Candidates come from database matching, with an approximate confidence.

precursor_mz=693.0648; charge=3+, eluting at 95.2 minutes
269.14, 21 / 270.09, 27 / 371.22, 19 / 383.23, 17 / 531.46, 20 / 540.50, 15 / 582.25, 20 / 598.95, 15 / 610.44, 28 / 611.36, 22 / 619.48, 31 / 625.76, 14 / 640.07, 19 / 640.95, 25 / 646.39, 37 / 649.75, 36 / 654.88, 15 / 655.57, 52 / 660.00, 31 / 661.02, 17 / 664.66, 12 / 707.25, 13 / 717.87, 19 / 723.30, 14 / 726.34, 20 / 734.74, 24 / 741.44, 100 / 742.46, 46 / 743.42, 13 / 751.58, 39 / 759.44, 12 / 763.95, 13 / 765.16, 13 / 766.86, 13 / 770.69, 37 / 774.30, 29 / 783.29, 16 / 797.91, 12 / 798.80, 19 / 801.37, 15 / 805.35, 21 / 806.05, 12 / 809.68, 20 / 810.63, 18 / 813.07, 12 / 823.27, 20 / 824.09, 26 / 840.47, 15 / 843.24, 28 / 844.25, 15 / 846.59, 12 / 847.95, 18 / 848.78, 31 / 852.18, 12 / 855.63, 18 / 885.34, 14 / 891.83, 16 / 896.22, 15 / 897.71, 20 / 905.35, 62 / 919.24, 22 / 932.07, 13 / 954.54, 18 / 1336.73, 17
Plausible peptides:
1. [+26.0157]-DQIVKRELATGVPIVYHL | 85%
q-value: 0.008
Source protein: Phosphoglycerate mutase (gpm1, P36623)
Location: 180-197
Protein's organism: Schizosaccharomyces pombe
Order not fixed by the main ion series: R6-A9, T10-G11, P13-I14, V15-Y16
Matched peaks: {"269.14": "y2 +HL", "741.44": "y6", "371.22": "y6^2", "840.47": "y7 +V", "734.74": "y13^2", "798.80": "y14^2 +K", "847.95": "y15^2 +V", "646.39": "y17^3 +QI", "270.09": "b2 +[+26.0157]-DQ", "383.23": "b3 +I", "540.50": "b9^2", "619.48": "b11^2 +TG", "1336.73": "b12 +V", "774.30": "b14^2 +PI", "905.35": "b16^2 +VY", "649.75": "b17^3 +H", "660.00": "b12-H2O^2", "765.16": "b14-H2O^2", "531.46": "b9-H2O^2 or y4", "610.44": "b5 or b11-H2O^2", "742.46": "y6 iso1"}

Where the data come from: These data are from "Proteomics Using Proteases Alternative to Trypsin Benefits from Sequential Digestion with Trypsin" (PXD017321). Species sampled: Schizosaccharomyces pombe OY26. Experimental condition: strain: oy26; material: whole cell lysate; extract: in-gel digest with AspN. Digestion: Asp-N. Acquisition details: instrument LTQ Orbitrap Elite, fragmentation CID. Expect fragment mass errors of up to 0.5 m/z.